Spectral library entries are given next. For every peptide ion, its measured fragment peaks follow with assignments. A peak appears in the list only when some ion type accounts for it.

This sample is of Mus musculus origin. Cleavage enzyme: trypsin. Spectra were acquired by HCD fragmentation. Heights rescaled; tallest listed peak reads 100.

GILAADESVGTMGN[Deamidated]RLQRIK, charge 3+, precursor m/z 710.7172
(101.07, 24%) "immonium Q", (129.10, 66%) "y1-H2O", (130.09, 26%) "y1-NH3", (143.12, 100%) "a2", (147.11, 45%) "y1",
(157.13, 20%) "internal LA-CO", (171.11, 67%) "b2", (185.13, 33%) "internal LA", (242.15, 12%) "internal LQ", (245.08, 12%) "internal DE",
(260.20, 14%) "y2", (284.20, 53%) "b3", (407.27, 37%) "y6++", (637.85, 27%) "y11++", (687.39, 13%) "y12++",
(730.90, 36%) "y13++", (786.42, 24%) "y14-H2O++", (795.42, 43%) "y14++", (813.55, 22%) "y6", (844.43, 13%) "y15-NH3++",
(852.94, 36%) "y15++", (879.45, 12%) "y16-H2O++", (879.95, 19%) "y16-NH3++", (888.46, 60%) "y16++", (914.97, 13%) "y17-H2O++",
(915.47, 18%) "y17-NH3++", (923.98, 65%) "y17++", (980.52, 19%) "y18++"
Estimated confidence: highly likely, 95%

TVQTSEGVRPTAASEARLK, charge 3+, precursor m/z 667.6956
(101.07, 23%) "immonium Q", (129.10, 15%) "y1-H2O", (130.09, 4%) "y1-NH3", (147.11, 7%) "y1", (173.13, 100%) "a2",
(201.12, 20%) "b2", (212.10, 6%) "internal QT-H2O", (230.11, 6%) "internal QT", (329.18, 6%) "b3", (487.33, 17%) "y4",
(600.35, 5%) "y11++", (678.39, 23%) "y13++", (703.41, 6%) "y6", (742.91, 9%) "y14++", (774.45, 5%) "y7",
(786.43, 32%) "y15++", (827.94, 8%) "y16-H2O++", (828.44, 13%) "y16-NH3++", (836.95, 54%) "y16++", (891.98, 16%) "y17-H2O++",
(892.47, 29%) "y17-NH3++", (900.98, 52%) "y17++", (1043.58, 15%) "y10"
Estimated confidence: almost certain, 99%